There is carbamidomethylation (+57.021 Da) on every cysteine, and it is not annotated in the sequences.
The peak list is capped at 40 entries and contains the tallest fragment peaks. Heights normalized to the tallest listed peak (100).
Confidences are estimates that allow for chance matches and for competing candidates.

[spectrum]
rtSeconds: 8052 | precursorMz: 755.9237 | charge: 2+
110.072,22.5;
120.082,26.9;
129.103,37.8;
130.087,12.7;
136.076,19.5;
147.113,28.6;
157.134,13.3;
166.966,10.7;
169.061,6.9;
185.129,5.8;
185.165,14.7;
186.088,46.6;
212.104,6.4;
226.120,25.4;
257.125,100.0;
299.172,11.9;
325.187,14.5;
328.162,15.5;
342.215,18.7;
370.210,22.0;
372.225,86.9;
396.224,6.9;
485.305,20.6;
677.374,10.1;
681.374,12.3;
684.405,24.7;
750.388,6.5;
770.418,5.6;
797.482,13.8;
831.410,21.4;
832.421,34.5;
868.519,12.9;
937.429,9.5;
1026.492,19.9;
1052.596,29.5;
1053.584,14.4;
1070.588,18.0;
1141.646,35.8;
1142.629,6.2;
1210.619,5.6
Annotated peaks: 147.11 is y1 +K; 372.23 is y3 +PQ; 485.31 is y4 +I; 684.41 is y6 +AQ; 797.48 is y7 +L; 868.52 is y8 +A; 1141.65 is y10 +SW; 186.09 is b2 +AN; 257.13 is b3 +A; 370.21 is b4 +I; 129.10 is y1-H2O; 130.09 is y1-NH3; 169.06 is b2-NH3; 342.22 is a4; 157.13 is internal-AI-CO; 185.13 is internal-AI; 226.12 is internal-PQ; 299.17 is internal-NAI
Call: ANAISWALAQIPQK
Match confidence: high, 99%
Mass error: +1.6 ppm | Matched intensity: 61% | Residues the ladder does not order: A1-N2, S5-W6, A9-Q10, P12-Q13

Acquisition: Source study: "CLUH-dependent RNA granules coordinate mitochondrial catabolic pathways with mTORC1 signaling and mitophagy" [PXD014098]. Origin (species): Mus musculus. Experimental condition: material: primary hepatocytes; genotype: liver-specific Cluh knockout. Peptides were produced with trypsin as the protease. Fragmentation by HCD; spectra measured on Q Exactive.